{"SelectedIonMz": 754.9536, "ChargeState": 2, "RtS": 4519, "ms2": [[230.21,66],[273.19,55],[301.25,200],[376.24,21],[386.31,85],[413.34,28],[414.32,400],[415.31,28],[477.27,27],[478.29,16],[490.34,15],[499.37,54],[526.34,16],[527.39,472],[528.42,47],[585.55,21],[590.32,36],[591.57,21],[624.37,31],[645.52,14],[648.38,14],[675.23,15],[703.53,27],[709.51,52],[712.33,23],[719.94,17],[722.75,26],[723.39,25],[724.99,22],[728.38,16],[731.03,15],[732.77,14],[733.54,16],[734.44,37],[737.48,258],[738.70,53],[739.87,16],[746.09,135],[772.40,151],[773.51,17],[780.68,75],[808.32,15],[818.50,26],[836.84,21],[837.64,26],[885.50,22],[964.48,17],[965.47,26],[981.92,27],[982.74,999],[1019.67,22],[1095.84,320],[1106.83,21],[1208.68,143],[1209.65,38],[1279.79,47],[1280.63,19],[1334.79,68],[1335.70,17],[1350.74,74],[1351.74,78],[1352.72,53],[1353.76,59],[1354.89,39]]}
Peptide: [TMT6plex]-AILPLPGQSVER - 99%
Mods: a TMT 6/10/11-plex tag on the N-terminus
Chemical formula: C65[13C]4H118N17[15N]O19
Monoisotopic mass: 1507.8925 Da
Backbone bonds with an ion: 8 of 11
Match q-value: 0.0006
Source protein: Inter-alpha-trypsin inhibitor heavy chain H4 (ITIH4, Q14624)
Protein positions: 734-745
Species: Homo sapiens
Observed mass: 1507.893 Da
Order not fixed by the main ion series: P6-Q8, V10-E11
Annotation:
- 982.74: y9
- 527.39: b3
- 414.32: b2
- 1095.84: y10
- 737.48: b5
- 301.25: b1
- 772.40: y7
- 1208.68: y11
- 746.09: precursor-H2O 2+
- 386.31: a2
- 1334.79: b11
- 273.19: a1
- 499.37: a3
- 709.51: a5
- 528.42: b3 M+1
- 1209.65: y11 M+1
- 624.37: b4
- 415.31: b2 M+1
- 965.47: y9-NH3
- 885.50: y8
- 1019.67: b8
- 1106.83: b9
- 773.51: y7 M+1
- 1335.70: b11 M+1
- 490.34: y4

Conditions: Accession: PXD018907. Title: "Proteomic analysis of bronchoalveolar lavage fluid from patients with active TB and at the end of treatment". This sample is of Homo sapiens origin. Exploratory study of the host proteome in bronchoalveolar lavage fluid supernatant from tuberculosis patients, comparing active pretreatment TB cases with clinically cured patients at the end of standard 6-month therapy (one of whom later relapsed). All ten patient samples were multiplexed in a single TMT 10-plex set and fractionated into 10 fractions before LC-MS. BALF supernatant filtered, concentrated, albumin/IgG depleted, acetone precipitated, FASP trypsin digestion, TMT 10-plex labelling, pooled, C18 StageTip high-pH fractionation (10 fractions); nanoLC C18, Orbitrap Fusion Lumos, positive DDA SPS-MS3. Sample details: material: bronchoalveolar lavage fluid supernatant; mixed groups: active TB pretreatment and end of treatment in one TMT set; extract: albumin and IgG depleted, C18 StageTip fractionated peptides; fraction: fraction 5. Digestion: trypsin. Which instrument and fragmentation? Orbitrap Fusion Lumos and CID. Fragments were measured at unit resolution, so match them within 0.5 m/z.